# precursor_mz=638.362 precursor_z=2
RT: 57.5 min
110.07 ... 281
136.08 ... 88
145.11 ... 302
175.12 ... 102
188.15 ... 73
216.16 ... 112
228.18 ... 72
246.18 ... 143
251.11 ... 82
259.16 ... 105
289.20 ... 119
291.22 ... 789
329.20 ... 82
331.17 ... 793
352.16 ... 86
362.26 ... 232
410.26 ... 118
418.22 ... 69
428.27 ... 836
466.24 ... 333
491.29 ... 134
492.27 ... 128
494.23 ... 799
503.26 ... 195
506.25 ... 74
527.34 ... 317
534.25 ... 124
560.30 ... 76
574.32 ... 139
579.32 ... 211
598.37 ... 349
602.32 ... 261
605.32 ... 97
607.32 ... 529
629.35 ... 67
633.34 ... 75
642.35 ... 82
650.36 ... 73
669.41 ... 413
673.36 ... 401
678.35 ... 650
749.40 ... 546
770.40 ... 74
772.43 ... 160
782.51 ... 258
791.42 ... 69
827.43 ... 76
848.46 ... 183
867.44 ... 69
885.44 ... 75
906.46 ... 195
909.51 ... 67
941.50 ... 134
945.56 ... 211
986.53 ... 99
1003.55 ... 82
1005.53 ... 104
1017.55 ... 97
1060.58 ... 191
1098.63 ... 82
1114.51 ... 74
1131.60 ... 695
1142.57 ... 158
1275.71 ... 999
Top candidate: [iTRAQ4plex]-ADYLAAVHK[iTRAQ4plex]
Certainty: 99%
Calculated mass: 1274.7227 Da
Explained intensity: 55%
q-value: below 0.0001
Source protein: superoxide dismutase (DN052_16265, A0A2W1KBL1)
Species: Acidithiobacillus ferrooxidans
Marked peaks:
  110.07 Imm-H
  188.15 a1+
  291.22 y1+
  331.17 b2+
  410.26 y2-H2O+
  428.27 y2+
  466.24 a3+
  494.23 b3+
  527.34 y3+
  579.32 a4+
  598.37 y4+
  607.32 b4+
  629.35 prec-H2O++
  650.36 a5+
  669.41 y5+
  678.35 b5+
  749.40 b6+
  782.51 y6+
  848.46 b7+
  945.56 y7+
  1060.58 y8+

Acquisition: Organism(s): Acidithiobacillus ferrooxidans ATCC 53993. Digestion: trypsin. Instrument for these spectra: TripleTOF 5600.